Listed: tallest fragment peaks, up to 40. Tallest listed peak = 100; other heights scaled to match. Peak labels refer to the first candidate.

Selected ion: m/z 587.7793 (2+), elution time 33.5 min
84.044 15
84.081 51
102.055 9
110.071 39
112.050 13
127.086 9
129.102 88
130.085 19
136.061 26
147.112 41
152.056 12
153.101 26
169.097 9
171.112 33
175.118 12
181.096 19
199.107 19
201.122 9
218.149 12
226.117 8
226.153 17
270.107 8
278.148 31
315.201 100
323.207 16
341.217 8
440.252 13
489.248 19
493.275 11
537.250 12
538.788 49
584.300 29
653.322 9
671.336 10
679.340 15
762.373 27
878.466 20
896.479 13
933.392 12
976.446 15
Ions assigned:
| m/z | ion |
|---|---|
| 84.081 | imm. K-NH3 |
| 129.102 | y1-H2O |
| 130.085 | y1-NH3 |
| 147.112 | y1 |
| 169.097 | int(PA) |
| 171.112 | a2 |
| 181.096 | b2-H2O |
| 199.107 | b2 |
| 201.122 | y2-NH3 |
| 218.149 | y2 |
| 226.153 | int(PK) |
| 270.107 | int(PGD) |
| 278.148 | b3-H2O |
| 315.201 | y3 |
| 323.207 | int(PPK) |
| 493.275 | b5-H3PO4 |
| 537.250 | y10++ |
| 538.788 | p-H3PO4++ |
| 584.300 | y6 |
| 653.322 | y7-H3PO4 |
| 762.373 | b8-H3PO4 |
| 878.466 | y9-H3PO4 |
| 976.446 | y9 |
Peptide call: TPPKS[Phospho]PGDPAK (confidence 0.95)
Formula: C48H80N13O19P
Theoretical neutral mass: 1173.5431 Da
Precursor error: +0.8 ppm
Bond coverage: 6 of 10
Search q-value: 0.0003
Source protein: Tubulin polymerization-promoting protein (Tppp, D3ZQL7)
Observed mass: 1173.544 Da
Order not fixed by the main ion series: P3-S5, P6-D8

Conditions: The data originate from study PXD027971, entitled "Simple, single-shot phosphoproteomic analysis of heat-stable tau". The study covers Macaca mulatta and Rattus norvegicus. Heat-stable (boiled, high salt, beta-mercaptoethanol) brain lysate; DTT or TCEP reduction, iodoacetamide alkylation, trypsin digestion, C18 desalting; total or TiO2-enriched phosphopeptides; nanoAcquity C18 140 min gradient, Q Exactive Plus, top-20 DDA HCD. Digestion of the proteins employed trypsin.